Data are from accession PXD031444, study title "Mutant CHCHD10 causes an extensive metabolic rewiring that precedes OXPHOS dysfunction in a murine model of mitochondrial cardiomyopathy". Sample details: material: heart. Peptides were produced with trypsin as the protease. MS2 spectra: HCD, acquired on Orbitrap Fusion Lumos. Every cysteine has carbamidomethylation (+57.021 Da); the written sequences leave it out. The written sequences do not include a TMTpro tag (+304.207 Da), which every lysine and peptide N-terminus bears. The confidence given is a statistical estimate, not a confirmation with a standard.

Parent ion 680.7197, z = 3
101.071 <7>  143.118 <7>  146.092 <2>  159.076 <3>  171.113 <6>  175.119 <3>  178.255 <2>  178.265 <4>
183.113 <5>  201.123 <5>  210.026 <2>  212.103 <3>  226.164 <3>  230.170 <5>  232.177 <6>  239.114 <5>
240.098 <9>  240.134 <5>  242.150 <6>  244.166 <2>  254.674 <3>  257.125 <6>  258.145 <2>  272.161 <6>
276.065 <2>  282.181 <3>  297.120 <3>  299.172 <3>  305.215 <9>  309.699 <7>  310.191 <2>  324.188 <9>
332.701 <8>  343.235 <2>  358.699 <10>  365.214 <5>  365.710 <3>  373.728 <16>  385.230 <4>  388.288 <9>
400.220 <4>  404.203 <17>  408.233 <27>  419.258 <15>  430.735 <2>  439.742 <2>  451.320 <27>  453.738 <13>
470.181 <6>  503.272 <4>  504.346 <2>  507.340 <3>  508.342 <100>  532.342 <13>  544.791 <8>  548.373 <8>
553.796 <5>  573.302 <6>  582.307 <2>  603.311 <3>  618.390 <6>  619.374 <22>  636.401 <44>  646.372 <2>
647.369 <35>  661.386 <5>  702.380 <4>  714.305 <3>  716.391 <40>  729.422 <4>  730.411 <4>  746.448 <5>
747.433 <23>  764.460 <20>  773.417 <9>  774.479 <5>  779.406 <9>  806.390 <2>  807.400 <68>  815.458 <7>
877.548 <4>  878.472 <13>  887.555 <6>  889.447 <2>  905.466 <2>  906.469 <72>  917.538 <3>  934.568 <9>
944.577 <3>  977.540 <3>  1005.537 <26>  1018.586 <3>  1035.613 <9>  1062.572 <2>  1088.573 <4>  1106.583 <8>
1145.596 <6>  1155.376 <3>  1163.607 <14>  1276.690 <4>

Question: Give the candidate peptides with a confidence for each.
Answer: NLDCVVTGLQQGK
ID confidence: 99%

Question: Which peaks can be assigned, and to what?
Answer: 451.320 (y1 +K) | 226.164 (y1++) | 508.342 (y2 +G) | 254.674 (y2++) | 636.401 (y3 +Q) | 764.460 (y4 +Q) | 877.548 (y5 +L) | 934.568 (y6 +G) | 1035.613 (y7 +T) | 419.258 (b1 +N) | 532.342 (b2 +L) | 647.369 (b3 +D) | 807.400 (b4 +C) | 906.469 (b5 +V) | 1005.537 (b6 +V) | 1106.583 (b7 +T) | 1163.607 (b8 +G) | 1276.690 (b9 +L) | 618.390 (y3-H2O) | 310.191 (y3-NH3++) | 746.448 (y4-H2O) | 747.433 (y4-NH3) | 917.538 (y6-NH3) | 1018.586 (y7-NH3) | 889.447 (b5-NH3) | 1088.573 (b7-H2O) | 1145.596 (b8-H2O) | 504.346 (a2) | 619.374 (a3) | 779.406 (a4) | 878.472 (a5) | 977.540 (a6) | 143.118 (int GL-CO) | 159.076 (int TG) | 171.113 (int GL) | 183.113 (int VT-H2O) | 201.123 (int VT) | 240.134 (int VTG-H2O) | 242.150 (int LQ) | 257.125 (int QQ) | 258.145 (int VTG) | 272.161 (int TGL) | 276.065 (int DC) | 299.172 (int GLQ) | 400.220 (int TGLQ) | 101.071 (Q immonium) | 305.215 (intact tag)

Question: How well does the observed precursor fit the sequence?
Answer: m/z (calc) = 680.7183; error = +2.1 ppm.

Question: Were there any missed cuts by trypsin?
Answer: None were missed.

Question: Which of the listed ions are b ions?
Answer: b1, b2, b3, b4, b5, b6, b7, b8 and b9.